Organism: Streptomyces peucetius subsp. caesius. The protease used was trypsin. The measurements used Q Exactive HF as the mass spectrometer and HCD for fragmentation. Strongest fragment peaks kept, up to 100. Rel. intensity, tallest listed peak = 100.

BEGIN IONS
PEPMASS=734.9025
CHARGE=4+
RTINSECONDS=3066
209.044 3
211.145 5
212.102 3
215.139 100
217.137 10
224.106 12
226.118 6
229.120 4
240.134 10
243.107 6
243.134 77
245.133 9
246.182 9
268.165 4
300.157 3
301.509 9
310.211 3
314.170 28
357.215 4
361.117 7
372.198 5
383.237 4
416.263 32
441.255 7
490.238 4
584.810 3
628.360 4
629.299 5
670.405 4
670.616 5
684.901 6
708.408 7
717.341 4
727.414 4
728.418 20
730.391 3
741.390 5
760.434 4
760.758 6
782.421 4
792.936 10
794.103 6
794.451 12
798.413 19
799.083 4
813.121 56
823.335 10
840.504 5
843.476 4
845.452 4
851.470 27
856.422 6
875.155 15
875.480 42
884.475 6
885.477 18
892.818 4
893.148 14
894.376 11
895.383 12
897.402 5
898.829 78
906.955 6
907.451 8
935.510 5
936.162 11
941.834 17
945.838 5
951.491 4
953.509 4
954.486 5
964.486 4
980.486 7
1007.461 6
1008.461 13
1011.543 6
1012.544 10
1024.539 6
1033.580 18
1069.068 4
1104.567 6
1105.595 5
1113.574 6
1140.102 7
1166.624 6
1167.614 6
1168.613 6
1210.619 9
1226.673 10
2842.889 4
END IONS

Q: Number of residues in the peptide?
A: Residue count: 28.

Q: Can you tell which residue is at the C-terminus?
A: The residue is arginine (R).

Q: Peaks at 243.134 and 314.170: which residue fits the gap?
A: The difference is 71.036, which corresponds to alanine (A), residue mass 71.037.

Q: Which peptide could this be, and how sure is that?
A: LEAADGTGRPVVSVESLTLRPVSADQLR
ID confidence: confident

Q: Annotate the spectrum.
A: 215.139 a2; 898.829 y26 3+; 243.134 b2; 813.121 y23 3+; 416.263 y3; 314.170 b3; 851.470 y24 3+; 728.418 y13 2+; 885.477 y8; 1033.580 y19 2+; 941.834 y27 3+; 875.155 y25 3+; 792.936 y14 2+; 1024.539 y9-NH3; 684.901 y12 2+; 1166.624 b12; 794.103 y22 3+; 741.390 b15 2+; 935.510 y17 2+; 372.198 internal GTGR; 760.434 y21 3+; 229.120 internal VE; 628.360 y11 2+; 730.391 prec-H2O 4+
Probably co-isolated: AMREGYDAIITAC(+57.02)EALGEGSKPLDHVK, charge 4, m/z 733.62; its peaks: 246.182 y2; 708.408 y6; 823.335 b7; 894.376 b8; 1007.461 b9